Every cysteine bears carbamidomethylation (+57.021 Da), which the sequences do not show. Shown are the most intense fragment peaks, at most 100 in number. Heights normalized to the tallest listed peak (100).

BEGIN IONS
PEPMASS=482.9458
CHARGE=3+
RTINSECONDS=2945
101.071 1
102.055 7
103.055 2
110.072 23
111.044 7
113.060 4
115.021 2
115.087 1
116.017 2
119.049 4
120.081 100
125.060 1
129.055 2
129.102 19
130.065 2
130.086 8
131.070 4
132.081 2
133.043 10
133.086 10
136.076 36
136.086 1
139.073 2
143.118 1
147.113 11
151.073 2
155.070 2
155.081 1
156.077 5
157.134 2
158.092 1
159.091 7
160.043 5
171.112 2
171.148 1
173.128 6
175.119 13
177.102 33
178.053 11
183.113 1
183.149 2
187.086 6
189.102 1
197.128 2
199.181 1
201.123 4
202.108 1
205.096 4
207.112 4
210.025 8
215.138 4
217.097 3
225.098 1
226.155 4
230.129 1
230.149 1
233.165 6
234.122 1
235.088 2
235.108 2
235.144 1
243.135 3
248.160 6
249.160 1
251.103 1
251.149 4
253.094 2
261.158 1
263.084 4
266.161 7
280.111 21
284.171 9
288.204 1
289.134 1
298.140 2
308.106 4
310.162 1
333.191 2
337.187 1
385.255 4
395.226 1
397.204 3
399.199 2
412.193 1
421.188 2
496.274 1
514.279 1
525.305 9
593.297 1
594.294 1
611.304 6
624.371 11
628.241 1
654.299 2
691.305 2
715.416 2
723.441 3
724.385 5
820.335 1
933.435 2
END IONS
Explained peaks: 147.113 [y1] | 248.160 [y2] | 395.226 [y3] | 611.304 [y5] | 724.385 [y6] | 226.155 [b2] | 525.305 [b5] | 624.371 [b6] | 723.441 [b7] | 129.102 [y1-H2O] | 130.086 [y1-NH3] | 230.149 [y2-H2O] | 593.297 [y5-H2O] | 337.187 [b3-H2O] | 298.140 [PEA internal] | 496.274 [PEAVV internal] | 102.055 [imm. E] | 120.081 [imm. F]
Top candidate: KPEAVVVLESFTK [0.99]
Modifications: none
Molecular formula: C67H111N15O20
Theoretical neutral mass: 1445.8130 Da
Matched intensity: 36%
Cleavages seen: 8 of 12
Precursor neutral mass: 1445.816 Da
Residues whose order the peaks leave open: K1-P2, E3-V5, E9-S10

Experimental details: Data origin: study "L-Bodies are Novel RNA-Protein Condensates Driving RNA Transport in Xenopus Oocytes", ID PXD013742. The analysed material came from Xenopus laevis. The study isolates L-bodies, RNA-protein condensates involved in RNA localization in Xenopus oocytes, and characterizes their proteome. Cross-linked stage II oocyte lysate was separated by size-exclusion chromatography, and void-volume fraction pools were immunoprecipitated with antibodies against an hnRNP protein or Staufen, or with control IgG, for LC-MS/MS. Experimental condition: material: oocyte lysate, cross-linked, size-exclusion void-volume fractions; time: stage II oocyte. Enzyme: trypsin. Spectra were acquired on Q Exactive.